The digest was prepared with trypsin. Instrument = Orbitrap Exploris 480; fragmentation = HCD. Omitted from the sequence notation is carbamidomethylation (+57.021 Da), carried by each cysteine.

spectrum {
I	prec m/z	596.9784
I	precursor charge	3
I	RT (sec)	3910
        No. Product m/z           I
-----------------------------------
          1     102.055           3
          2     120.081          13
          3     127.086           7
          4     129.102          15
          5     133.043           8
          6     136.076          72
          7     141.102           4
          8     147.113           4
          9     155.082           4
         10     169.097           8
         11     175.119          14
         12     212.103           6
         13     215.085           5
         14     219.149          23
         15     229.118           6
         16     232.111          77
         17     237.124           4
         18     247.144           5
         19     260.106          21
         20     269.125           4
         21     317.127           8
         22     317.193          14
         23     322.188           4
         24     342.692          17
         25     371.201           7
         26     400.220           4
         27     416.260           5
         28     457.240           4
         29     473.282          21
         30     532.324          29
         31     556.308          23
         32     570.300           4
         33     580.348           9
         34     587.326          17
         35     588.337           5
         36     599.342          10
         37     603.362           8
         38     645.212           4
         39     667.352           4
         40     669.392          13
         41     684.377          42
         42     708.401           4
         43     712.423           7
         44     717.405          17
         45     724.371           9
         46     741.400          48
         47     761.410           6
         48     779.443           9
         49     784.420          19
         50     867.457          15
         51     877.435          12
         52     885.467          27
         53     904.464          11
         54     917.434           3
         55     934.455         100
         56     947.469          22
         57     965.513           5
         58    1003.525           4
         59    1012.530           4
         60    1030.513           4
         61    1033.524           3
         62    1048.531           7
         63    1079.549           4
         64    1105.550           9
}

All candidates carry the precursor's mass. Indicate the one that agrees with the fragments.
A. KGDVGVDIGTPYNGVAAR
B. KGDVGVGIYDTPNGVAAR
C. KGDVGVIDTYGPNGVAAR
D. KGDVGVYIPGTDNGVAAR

C, namely KGDVGVIDTYGPNGVAAR.

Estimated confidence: 0.99
Explained peaks:
- GP-CO internal, 127.086
- immonium Y, 136.076
- GP internal, 155.082
- b2-NH3, 169.097
- y1, 175.119
- PN internal, 212.103
- ID internal, 229.118
- GPN internal, 269.125
- y3, 317.193
- y7^2, 342.692
- y8^2, 371.201
- b4, 400.220
- y4, 416.260
- b5, 457.240
- y5, 473.282
- b6, 556.308
- y6-NH3, 570.300
- y6, 587.326
- y7-NH3, 667.352
- b7, 669.392
- y7, 684.377
- y8-NH3, 724.371
- y8, 741.400
- b8, 784.420
- b9-H2O, 867.457
- b9, 885.467
- y9, 904.464
- b10-H2O, 1030.513
- b10, 1048.531
- b11, 1105.550
Likely also present: CVGCNAPLFR, charge 2, m/z 597.28; its peaks: b2 260.106, b3 317.127, y2 322.188, y4 532.324, y5 603.362, y6 717.405, y7 877.435, y8 934.455, y9 1033.524